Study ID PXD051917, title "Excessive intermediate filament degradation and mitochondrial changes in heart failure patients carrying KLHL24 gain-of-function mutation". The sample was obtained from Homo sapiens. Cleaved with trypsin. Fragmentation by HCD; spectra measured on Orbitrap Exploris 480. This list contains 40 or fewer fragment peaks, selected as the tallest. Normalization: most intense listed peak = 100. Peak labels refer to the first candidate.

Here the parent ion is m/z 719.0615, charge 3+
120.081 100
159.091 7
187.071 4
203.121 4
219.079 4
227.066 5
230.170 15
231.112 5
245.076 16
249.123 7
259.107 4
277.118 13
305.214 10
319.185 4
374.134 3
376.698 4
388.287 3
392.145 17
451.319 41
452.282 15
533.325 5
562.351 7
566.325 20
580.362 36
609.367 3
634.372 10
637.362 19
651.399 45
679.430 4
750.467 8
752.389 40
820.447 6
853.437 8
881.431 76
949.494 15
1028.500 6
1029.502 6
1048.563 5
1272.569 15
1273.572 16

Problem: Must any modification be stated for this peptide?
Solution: Yes. The peptide carries the following: a TMTpro tag on the N-terminus and a TMTpro tag on K13.

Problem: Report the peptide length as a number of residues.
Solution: Residue count: 13.

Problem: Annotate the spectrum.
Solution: y1 +K[TMTpro] 451.32, y2 +E 580.36, y3 +V 679.43, b2 +[TMTpro]-EV 533.33, b3 +T 634.37, b4 +W 820.45, b5 +E 949.49, b6 +V 1048.56, y2-18 562.35, immonium W 159.09, cleaved tag 305.21

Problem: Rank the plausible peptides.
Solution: [TMTpro]-EVTWEVLEGEVEK[TMTpro]
Reliability: secure, 99%
Probable co-eluting peptide: [TMTpro]-FNADEFEDMVAEK[TMTpro] [z=3] - b2 566.33, b3 637.36, y3 651.40, y4 750.47, b4 752.39, b5 881.43, b6 1028.50, b8 1272.57